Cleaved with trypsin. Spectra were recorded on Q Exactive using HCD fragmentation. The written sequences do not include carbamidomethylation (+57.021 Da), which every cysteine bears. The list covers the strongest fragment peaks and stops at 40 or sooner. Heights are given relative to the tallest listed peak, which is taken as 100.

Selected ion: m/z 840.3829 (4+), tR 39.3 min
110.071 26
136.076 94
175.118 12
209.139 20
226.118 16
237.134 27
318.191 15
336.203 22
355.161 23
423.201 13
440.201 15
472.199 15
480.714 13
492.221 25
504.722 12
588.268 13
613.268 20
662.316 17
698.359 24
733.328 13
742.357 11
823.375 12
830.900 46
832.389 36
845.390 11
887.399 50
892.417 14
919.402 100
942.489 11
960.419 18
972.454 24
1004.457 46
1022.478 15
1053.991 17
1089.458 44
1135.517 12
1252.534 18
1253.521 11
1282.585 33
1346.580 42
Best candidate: HVVTFNM[Oxidation]DEYVGLPQEHPESYHTFM[Oxidation]YR (90%)
Error: +4.9 ppm | Share of listed intensity explained: 79% | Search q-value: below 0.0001
Peak identities: y14(2+) at 919.402; imm(Y) at 136.076; y14-64(2+) at 887.399; y16(2+) at 1004.457; b9 at 1089.458; y10 at 1346.580; y10-64 at 1282.585; b2 at 237.134; imm(H) at 110.071; PQEH internal at 492.221; b6 at 698.359; y16-64(2+) at 972.454; PQE internal at 355.161; b3 at 336.203; a2 at 209.139; y14(3+) at 613.268; b8 at 960.419; b10 at 1252.534; y17(2+) at 1053.991; PQ internal at 226.118; b3-18 at 318.191; b8-17(2+) at 472.199; y5 at 733.328; b7(2+) at 423.201; b8(2+) at 480.714; y1 at 175.118; y18(2+) at 1135.517; b7 at 845.390